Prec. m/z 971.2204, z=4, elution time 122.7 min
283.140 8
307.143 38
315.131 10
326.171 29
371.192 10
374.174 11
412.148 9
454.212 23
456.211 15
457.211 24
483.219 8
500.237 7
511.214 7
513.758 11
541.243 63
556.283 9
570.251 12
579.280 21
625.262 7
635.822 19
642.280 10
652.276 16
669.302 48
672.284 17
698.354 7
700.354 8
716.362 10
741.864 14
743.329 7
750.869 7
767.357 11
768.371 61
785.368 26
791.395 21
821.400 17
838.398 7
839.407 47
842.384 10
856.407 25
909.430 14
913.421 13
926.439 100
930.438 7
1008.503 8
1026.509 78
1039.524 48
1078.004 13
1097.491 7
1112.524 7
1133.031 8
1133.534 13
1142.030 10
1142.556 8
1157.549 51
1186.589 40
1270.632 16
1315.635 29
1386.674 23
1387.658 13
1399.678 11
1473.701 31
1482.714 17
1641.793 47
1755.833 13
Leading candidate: ALGEEGDIAAVMLETVQGEGGVNPASAEFLSAVQSFC(cam)K
P(correct): 99%
Other contenders: none
Chemical formula: C167H265N43O59S2
Calculated mass: 3880.8499 Da
Precursor mass error: +0.7 ppm
Matched intensity: 77%
Source protein: Acetylornithine aminotransferase (argD, P36839)
Taxon: Bacillus subtilis
Precursor neutral mass: 3880.852 Da
Ion assignments: [(283.14, "int. NPA"), (307.14, "y2"), (315.13, "int. QGE"), (371.19, "b4"), (374.17, "int. MLE"), (454.21, "y3"), (456.21, "int. PASAE"), (500.24, "b5"), (541.24, "y4"), (652.28, "y5-NH3"), (669.30, "y5"), (672.28, "b7"), (767.36, "b8-H2O"), (768.37, "y6"), (785.37, "b8"), (821.40, "y15++"), (838.40, "b9-H2O"), (839.41, "y7"), (856.41, "b9"), (909.43, "b10-H2O"), (926.44, "y8"), (1008.50, "b11-H2O"), (1026.51, "b11"), (1039.52, "y9"), (1078.00, "y21++"), (1133.03, "y22-H2O++"), (1133.53, "y22-NH3++"), (1142.03, "y22++"), (1157.55, "b12"), (1186.59, "y10"), (1270.63, "b13"), (1315.64, "y11"), (1386.67, "y12"), (1399.68, "b14"), (1473.70, "y13"), (1482.71, "b15-H2O"), (1641.79, "y15"), (1755.83, "y16")]

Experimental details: Organisms in this study: Escherichia coli and Bacillus subtilis subsp. subtilis 6051-HGW. Cell pellets lysed in SDS/DTT buffer at 95 °C, FASP tryptic digestion; 400-800 ng peptides on C18 precolumn and 50 cm PepMap C18 column, 140 min gradient, Q Exactive Plus, MS1 resolution 70,000, data-dependent MS/MS. Sample conditions: strain: ATCC 6051; material: cells; medium: Bacillus minimal medium with glucose; treatment: glucose-2-13C labeling; dose: 0% 13C2 glucose (natural abundance). Digestion enzyme: trypsin. Precursors were fragmented using HCD; instrument: Q Exactive Plus.